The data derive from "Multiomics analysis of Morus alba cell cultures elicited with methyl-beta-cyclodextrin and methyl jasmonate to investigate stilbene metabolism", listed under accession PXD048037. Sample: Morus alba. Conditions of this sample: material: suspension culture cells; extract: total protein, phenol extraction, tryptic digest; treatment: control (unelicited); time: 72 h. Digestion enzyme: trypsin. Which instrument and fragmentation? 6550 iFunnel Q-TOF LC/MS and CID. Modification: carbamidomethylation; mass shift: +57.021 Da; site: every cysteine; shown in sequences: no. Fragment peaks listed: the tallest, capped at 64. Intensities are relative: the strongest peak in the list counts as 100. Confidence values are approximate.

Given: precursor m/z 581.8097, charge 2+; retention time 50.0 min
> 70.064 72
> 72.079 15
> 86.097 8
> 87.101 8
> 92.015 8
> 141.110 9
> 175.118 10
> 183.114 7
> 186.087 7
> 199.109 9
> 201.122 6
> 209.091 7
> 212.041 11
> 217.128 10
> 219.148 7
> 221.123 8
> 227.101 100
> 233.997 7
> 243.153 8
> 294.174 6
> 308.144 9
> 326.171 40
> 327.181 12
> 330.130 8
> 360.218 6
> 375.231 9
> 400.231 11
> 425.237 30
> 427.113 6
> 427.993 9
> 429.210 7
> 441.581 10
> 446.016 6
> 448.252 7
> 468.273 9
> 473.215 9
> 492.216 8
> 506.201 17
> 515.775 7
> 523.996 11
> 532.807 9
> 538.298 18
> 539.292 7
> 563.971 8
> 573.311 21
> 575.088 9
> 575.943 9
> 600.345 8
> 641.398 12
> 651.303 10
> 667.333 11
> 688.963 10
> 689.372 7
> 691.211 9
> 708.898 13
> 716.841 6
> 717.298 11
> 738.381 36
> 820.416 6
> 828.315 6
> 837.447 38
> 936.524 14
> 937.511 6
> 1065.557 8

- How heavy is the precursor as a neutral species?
  The value is 1161.605 Da, the product of (m/z − 1.00728) and 2.

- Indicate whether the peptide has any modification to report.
  No reportable modification.

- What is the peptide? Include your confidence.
  PEVVAEYTVR
Assignment confidence: firm

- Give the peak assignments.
  70.064 -> P immonium; 72.079 -> V immonium; 175.118 -> y1; 183.114 -> internal TV-18; 199.109 -> a2; 201.122 -> internal TV; 209.091 -> b2-18; 227.101 -> b2; 326.171 -> b3; 375.231 -> y3; 425.237 -> b4; 538.298 -> y4; 667.333 -> y5; 738.381 -> y6; 820.416 -> y7-17; 837.447 -> y7; 936.524 -> y8; 1065.557 -> y9

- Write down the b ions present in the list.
  b2, b3 and b4.

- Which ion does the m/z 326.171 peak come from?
  m/z 326.171 corresponds to b3, i.e. the first 3 residues (PEV), charge 1+.